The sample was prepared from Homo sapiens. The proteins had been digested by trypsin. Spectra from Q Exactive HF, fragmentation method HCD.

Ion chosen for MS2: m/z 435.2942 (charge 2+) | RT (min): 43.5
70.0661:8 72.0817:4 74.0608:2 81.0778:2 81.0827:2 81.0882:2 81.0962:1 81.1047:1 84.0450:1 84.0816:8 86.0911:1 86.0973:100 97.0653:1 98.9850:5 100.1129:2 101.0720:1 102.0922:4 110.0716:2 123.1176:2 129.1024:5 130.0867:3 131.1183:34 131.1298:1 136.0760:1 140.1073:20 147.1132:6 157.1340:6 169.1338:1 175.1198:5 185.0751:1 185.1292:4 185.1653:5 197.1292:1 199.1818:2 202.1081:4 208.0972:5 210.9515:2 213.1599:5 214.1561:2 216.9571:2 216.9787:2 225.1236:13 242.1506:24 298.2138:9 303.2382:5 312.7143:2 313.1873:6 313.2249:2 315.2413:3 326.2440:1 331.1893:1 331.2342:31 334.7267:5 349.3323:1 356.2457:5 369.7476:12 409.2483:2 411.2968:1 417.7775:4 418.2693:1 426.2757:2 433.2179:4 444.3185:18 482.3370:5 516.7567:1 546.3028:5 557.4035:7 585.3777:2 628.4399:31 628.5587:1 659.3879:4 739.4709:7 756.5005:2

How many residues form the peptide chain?
7 residues.

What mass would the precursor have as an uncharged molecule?
The calculation (m/z − 1.00728) × 2 returns 868.574 Da.

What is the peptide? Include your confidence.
{"LQAIIK[Propionyl]K": 0.90}

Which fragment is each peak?
mz,ion
86.0973,imm. L/I
331.2342,y2
628.4399,y5
242.1506,b2
444.3185,y3
225.1236,b2-NH3
298.2138,int(IK[Propionyl])
84.0816,imm. K-NH3
557.4035,y4
739.4709,y6-NH3
313.1873,b3
157.1340,int(AI-CO)
147.1132,y1
482.3370,int(AIIK[Propionyl])
129.1024,y1-H2O
185.1292,int(AI)
130.0867,y1-NH3
756.5005,y6
313.2249,y2-H2O
214.1561,a2
409.2483,b4-NH3
426.2757,b4
84.0450,imm. Q-NH3
101.0720,imm. Q
411.2968,int(IIK[Propionyl])

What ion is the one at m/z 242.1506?
mz=242.1506; ion=b2; description=the first 2 residues (LQ), charge 1+

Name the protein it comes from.
Reticulocalbin-2 (RCN2, Q14257), residues 66 to 72.